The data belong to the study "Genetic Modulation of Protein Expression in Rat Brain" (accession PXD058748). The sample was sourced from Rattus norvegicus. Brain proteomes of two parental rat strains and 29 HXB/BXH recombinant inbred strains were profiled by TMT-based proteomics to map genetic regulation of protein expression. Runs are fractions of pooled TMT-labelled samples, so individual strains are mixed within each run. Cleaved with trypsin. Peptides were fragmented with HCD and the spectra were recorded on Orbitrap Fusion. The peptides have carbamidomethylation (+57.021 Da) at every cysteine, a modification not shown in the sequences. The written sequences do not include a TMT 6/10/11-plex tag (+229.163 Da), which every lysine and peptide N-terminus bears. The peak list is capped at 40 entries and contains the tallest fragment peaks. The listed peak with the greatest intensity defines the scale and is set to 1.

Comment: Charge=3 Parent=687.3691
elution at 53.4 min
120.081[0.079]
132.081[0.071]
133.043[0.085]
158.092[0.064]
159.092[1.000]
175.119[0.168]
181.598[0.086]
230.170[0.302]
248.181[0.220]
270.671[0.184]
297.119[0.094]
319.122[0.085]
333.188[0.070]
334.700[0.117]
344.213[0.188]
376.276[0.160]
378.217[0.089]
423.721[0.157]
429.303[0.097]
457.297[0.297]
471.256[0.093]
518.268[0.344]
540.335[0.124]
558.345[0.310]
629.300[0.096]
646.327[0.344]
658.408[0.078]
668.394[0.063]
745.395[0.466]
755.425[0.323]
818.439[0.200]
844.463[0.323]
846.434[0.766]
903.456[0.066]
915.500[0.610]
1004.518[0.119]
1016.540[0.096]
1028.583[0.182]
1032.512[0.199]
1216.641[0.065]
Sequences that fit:
1. NITQCWLAVVQGQASR - 0.99
Formula: C86[13C]4H147N26[15N]O26S
Share of listed intensity explained: 76%
Bonds covered: 12 of 15
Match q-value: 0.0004
Residues whose order the peaks leave open: Q4-C5, G12-Q13, A14-S15
Annotation: [(159.092, "immonium W"), (846.434, "b5"), (915.500, "y9"), (745.395, "y7"), (518.268, "y5"), (646.327, "y6"), (844.463, "y8"), (558.345, "b3"), (230.170, "whole tag"), (457.297, "b2"), (818.439, "a5"), (1032.512, "b6"), (344.213, "b1"), (1028.583, "y10"), (175.119, "y1"), (540.335, "b3-H2O"), (1004.518, "a6"), (429.303, "a2"), (629.300, "y6-NH3"), (133.043, "immonium C(cam)"), (333.188, "y3"), (1216.641, "b8"), (158.092, "y1-NH3"), (668.394, "b4-H2O")]